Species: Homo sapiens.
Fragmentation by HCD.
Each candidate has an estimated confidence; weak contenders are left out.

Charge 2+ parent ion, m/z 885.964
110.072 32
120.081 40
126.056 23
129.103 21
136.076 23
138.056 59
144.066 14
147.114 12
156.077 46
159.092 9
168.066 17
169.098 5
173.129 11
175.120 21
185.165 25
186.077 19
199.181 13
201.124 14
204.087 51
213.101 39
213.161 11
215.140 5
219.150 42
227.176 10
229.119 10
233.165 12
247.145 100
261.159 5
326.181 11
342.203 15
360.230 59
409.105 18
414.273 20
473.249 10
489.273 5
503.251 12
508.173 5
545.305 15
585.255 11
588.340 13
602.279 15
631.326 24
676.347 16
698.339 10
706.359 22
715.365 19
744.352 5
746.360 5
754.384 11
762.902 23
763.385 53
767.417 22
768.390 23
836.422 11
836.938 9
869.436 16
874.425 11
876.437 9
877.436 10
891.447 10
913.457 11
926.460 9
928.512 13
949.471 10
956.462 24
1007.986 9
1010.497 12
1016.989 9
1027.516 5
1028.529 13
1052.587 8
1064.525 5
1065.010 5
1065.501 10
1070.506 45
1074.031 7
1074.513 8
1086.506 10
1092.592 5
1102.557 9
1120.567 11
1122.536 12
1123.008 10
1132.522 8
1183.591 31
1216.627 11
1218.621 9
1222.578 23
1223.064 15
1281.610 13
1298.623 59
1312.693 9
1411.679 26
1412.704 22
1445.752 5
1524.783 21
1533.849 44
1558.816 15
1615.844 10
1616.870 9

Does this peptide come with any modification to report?
No modification to report.

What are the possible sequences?
VFLIDLNSTHGTFLGH (confident)

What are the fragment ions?
156.077 = y1, 213.101 = y2, 326.181 = y3, 473.249 = y4, 631.326 = y6, 768.390 = y7, 869.436 = y8, 956.462 = y9, 1070.506 = y10, 1183.591 = y11, 1298.623 = y12, 1411.679 = y13, 706.359 = y13++, 1524.783 = y14, 762.902 = y14++, 836.422 = y15++, 247.145 = b2, 360.230 = b3, 588.340 = b5, 1445.752 = b13, 1558.816 = b14, 1615.844 = b15, 1281.610 = y12-NH3, 754.384 = y14-NH3++, 219.150 = a2, 877.436 = precursor-NH3++, 199.181 = LI-CO internal, 201.124 = ID-CO internal, 227.176 = LI internal, 229.119 = ID internal, 233.165 = FL-CO internal, 261.159 = FL internal, 342.203 = LID internal, 489.273 = FLID internal, 110.072 = Imm-H, 120.081 = Imm-F

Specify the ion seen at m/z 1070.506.
The ion y10 gives the peak at m/z 1070.506; it corresponds to the last 10 residues (NSTHGTFLGH), charge 1+.

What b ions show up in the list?
b2, b3, b5, b13, b14 and b15.